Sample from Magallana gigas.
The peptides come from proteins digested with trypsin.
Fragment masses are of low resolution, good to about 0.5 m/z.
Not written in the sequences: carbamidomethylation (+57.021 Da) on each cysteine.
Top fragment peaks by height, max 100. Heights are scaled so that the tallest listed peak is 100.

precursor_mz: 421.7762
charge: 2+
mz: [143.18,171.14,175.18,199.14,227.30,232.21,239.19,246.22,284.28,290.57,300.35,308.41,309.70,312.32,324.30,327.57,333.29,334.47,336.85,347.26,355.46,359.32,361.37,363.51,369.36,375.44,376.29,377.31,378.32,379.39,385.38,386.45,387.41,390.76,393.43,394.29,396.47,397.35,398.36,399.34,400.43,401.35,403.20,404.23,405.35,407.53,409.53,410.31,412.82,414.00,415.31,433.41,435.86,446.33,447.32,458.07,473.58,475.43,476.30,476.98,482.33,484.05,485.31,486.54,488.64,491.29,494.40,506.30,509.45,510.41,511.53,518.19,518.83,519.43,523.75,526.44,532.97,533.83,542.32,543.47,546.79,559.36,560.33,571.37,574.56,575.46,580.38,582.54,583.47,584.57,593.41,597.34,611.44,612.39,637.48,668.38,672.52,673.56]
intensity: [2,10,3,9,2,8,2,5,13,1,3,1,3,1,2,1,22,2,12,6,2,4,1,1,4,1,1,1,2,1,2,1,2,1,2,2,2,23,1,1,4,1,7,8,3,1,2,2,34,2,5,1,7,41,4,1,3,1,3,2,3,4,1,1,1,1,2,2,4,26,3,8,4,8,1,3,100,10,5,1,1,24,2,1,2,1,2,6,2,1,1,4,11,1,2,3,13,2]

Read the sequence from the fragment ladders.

Precursor (2+) at m/z 421.7762: neutral mass 841.538 Da.

y series read C-terminus first; origin at water plus a proton (19.018):
y1 175.18: +156.16 = R
y2 232.21: +57.03 = G
y3 333.29: +101.08 = T
y4 446.33: +113.04 = L/I
y5 559.36: +113.03 = L/I
y6 672.52: +113.16 = L/I
Step from the last y ion to MH+: 170.03 = a gap that could be A + V, or G + L/I

Starting from a proton (1.007), the b series reads from the N-terminus:
b2 171.14: +170.13 = a gap that could be A + V, or G + L/I
b3 284.28: +113.14 = L/I
b4 397.35: +113.07 = L/I
b5 510.41: +113.06 = L/I
b6 611.44: +101.03 = T
Final b -> MH+ less water: 213.09 = a gap that could be G + R, or N + V

Combined: <170.13>LLLTGR. These steps give only the mass of each gap. L = Leu or Ile.

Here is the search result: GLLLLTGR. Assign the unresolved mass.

170.13: GL, 170.106 by calculation
Peptide mass: 841.539 Da (calculated).

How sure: 99%
Fragment assignments: b2 171.14, y1 175.18, y2 232.21, b3 284.28, y3 333.29, y6(2+) 336.85, a4 369.36, b4 397.35, b4 13C 398.36, p-H2O(2+) 412.82, y4 446.33, y4 13C 447.32, b5 510.41, b5 13C 511.53, y5 559.36, y5 13C 560.33, b6 611.44, b6 13C 612.39, y6 672.52, y6 13C 673.56